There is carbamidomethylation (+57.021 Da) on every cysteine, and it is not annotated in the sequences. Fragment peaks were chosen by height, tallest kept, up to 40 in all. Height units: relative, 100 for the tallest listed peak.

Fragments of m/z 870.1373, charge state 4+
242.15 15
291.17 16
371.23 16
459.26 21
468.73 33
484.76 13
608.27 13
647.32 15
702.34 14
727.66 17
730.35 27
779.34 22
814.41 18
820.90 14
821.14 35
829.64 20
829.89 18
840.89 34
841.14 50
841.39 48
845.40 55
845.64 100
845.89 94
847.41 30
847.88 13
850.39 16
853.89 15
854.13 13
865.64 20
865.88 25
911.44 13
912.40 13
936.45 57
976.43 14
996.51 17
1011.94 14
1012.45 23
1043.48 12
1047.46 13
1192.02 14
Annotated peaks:
ion	m/z
int(IQ)	242.15
y3	291.17
b3	371.23
y5	459.26
y9²⁺	468.73
y17³⁺	608.27
y12²⁺	647.32
y7	702.34
y21³⁺	727.66
y14-H3PO4²⁺	730.35
y14²⁺	779.34
b6	814.41
parent-H3PO4⁴⁺	845.40
parent-H3PO4⁴⁺+i	845.64
parent-H3PO4⁴⁺+2i	845.89
y15²⁺	847.88
parent-CH4SO⁴⁺	853.89
parent-CH4SO⁴⁺+i	854.13
parent-NH3⁴⁺	865.64
parent-NH3⁴⁺+i	865.88
b17-H3PO4²⁺	911.44
y9	936.45
y18²⁺	976.43
b8-H3PO4	996.51
y19²⁺	1011.94
y19²⁺+i	1012.45
b19-H3PO4²⁺	1043.48
y20²⁺	1047.46
y23²⁺	1192.02
Peptide call: KEIQWES[Phospho]LTTSAAEGAHPS[Phospho]PLM[Oxidation]PHENPASGK picked at isotope +1 (prob. 35%); else KEIQWESLT[Phospho]TSAAEGAHPS[Phospho]PLM[Oxidation]PHENPASGK picked at isotope +1 (prob. 25%); else KEIQWESLTT[Phospho]SAAEGAHPS[Phospho]PLM[Oxidation]PHENPASGK picked at isotope +1 (prob. 20%); else KEIQWESLTTS[Phospho]AAEGAHPS[Phospho]PLM[Oxidation]PHENPASGK picked at isotope +1 (prob. 15%)
From protein: G-protein coupled receptor 143 (GPR143, P51810)
Taxon: Homo sapiens
Measured neutral mass: 3476.520 Da (M+1 peak)

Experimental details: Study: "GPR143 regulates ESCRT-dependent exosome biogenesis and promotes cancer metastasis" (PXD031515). Species of origin: Homo sapiens. Measured on Q Exactive.